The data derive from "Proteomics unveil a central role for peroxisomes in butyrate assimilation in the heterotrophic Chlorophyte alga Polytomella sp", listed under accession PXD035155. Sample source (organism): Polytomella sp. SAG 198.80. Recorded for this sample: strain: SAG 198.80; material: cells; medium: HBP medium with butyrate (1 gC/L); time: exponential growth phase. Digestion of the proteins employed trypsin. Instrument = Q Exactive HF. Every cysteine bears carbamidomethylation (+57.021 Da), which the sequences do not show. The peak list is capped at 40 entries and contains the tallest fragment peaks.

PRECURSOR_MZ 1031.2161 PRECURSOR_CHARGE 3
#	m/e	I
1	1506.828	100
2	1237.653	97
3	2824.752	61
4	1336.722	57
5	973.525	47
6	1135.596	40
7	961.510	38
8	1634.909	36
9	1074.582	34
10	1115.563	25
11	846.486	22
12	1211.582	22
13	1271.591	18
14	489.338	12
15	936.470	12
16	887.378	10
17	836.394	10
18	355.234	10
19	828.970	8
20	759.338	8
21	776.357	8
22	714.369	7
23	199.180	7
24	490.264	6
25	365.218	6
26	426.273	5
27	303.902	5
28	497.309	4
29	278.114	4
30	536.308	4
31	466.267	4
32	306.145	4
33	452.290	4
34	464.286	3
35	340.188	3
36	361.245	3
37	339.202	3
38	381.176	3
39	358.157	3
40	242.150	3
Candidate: LLQAANYNLEQAQQGIVYIDEIDKITK
Estimated confidence: strong
Elemental formula: C138H223N35O45
Calculated monoisotopic mass: 3090.6237 Da
Matched intensity: 53%
Bond coverage: 11 of 26
Protein match: Clp ATPase C-terminal domain-containing protein (PPAR00522_LOCUS21883, A0A7S0VM34)
Residues whose order the peaks leave open: L1-Q3, N6-Q13, G15-I16, Y18-I19, E21-D23, I25-K27
Peak annotations:
y3: 361.245
y4: 489.338
y7: 846.486
y8: 961.510
y10: 1237.653
y11: 1336.722
y13: 1506.828
y14: 1634.909
b3: 355.234
b4: 426.273
b5: 497.309
a2: 199.180
internal-LQ: 242.150
internal-NY: 278.114
internal-IDE: 358.157